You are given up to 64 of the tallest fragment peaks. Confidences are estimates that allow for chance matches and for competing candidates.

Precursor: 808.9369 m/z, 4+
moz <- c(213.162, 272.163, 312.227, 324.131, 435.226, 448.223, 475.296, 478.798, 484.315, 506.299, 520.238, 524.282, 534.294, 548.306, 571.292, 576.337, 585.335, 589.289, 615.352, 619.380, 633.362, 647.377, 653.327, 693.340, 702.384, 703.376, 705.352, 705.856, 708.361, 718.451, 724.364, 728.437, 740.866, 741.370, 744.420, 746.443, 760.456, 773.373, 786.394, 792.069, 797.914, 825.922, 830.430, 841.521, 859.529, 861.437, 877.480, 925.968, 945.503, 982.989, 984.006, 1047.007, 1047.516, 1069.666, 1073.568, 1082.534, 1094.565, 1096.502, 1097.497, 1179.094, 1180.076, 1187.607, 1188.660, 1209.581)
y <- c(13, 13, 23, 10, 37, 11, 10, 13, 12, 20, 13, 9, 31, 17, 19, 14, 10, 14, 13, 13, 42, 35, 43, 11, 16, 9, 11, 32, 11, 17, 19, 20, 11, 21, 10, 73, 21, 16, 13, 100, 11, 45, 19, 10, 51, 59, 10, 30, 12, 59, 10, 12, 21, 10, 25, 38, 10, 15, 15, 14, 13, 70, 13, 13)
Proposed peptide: IVVYTGIIPIAKNEAGLATVLGHEMAHATSR (prob. 90%)
Modified residues: none; Elemental formula: C144H238N40O42S; Share of listed intensity explained: 61%; Bond coverage: 19 of 30; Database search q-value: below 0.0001; Order not fixed by the main ion series: I1-V2, P9-I10, A11-K12, G16-L17, T19-V20, H23-E24, M25-A26, H27-R31
Fragment assignments: y23+++ 792.07, b7 746.44, y23++ 1187.61, y17++ 861.44, y19++ 982.99, b8 859.53, y16++ 825.92, b6 633.36, y21++ 1082.53, internal YTGI 435.23, y18++ 925.97, b3 312.23, b7-H2O 728.44, y5 571.29, a7 718.45, y7 773.37, y10 isotope 1097.50, y10 1096.50, b5 576.34, y23-NH3++ 1179.09, b6-H2O 615.35, y11 1209.58, y9++ 520.24, b2 213.16, y13++ 705.35, y14++ 740.87, b8-H2O 841.52, b4 475.30, internal GHE 324.13, b10 1069.67

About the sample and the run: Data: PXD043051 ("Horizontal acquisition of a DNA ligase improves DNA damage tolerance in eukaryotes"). The biological material was derived from Adineta vaga. Sample details: material: whole animal soluble protein extract. Digested with trypsin. Instrument: timsTOF Pro.